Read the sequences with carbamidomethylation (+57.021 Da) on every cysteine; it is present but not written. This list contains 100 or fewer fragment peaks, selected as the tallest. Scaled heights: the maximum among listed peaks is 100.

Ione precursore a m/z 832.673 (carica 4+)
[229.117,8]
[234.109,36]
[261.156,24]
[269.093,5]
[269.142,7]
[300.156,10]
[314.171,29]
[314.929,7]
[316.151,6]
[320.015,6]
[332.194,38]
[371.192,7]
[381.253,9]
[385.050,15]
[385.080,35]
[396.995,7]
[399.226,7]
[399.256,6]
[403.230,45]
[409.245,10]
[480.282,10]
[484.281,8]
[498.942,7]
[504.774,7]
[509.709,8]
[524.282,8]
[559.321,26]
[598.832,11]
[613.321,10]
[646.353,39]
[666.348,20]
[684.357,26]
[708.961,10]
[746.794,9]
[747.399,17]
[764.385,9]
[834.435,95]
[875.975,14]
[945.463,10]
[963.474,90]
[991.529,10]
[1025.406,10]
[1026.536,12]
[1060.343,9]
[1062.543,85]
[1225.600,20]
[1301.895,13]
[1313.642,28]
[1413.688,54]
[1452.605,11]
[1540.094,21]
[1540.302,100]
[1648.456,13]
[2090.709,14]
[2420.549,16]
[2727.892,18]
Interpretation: EALLADAIGTAIGAAMGTSTVTSYVESTSGVAAGGK [90%]
Bonds covered: 14 of 35; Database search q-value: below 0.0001; Measured neutral mass: 3326.663 Da
Fragment annotation: 261.156 [y3 +GGK] | 332.194 [y4 +A] | 403.230 [y5 +A] | 559.321 [y7 +GV] | 646.353 [y8 +S] | 747.399 [y9 +T] | 834.435 [y10 +S] | 963.474 [y11 +E] | 1062.543 [y12 +V] | 1225.600 [y13 +Y] | 1413.688 [y15 +TS] | 314.171 [b3 +EAL] | 613.321 [b6 +LAD] | 684.357 [b7 +A] | 945.463 [y11-H2O] | 409.245 [b4-H2O] | 480.282 [b5-H2O] | 666.348 [b7-H2O] | 229.117 [int. VE] | 300.156 [int. LAD] | 316.151 [int. VES] | 371.192 [int. LADA]

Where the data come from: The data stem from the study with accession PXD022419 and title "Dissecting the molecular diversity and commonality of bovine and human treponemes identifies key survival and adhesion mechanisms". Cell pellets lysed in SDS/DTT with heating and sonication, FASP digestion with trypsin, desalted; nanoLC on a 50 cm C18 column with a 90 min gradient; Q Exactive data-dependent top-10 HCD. Recorded for this sample: organism: Treponema phagedenis; material: cell pellet. Protease for the digest: trypsin. These spectra were measured on Q Exactive.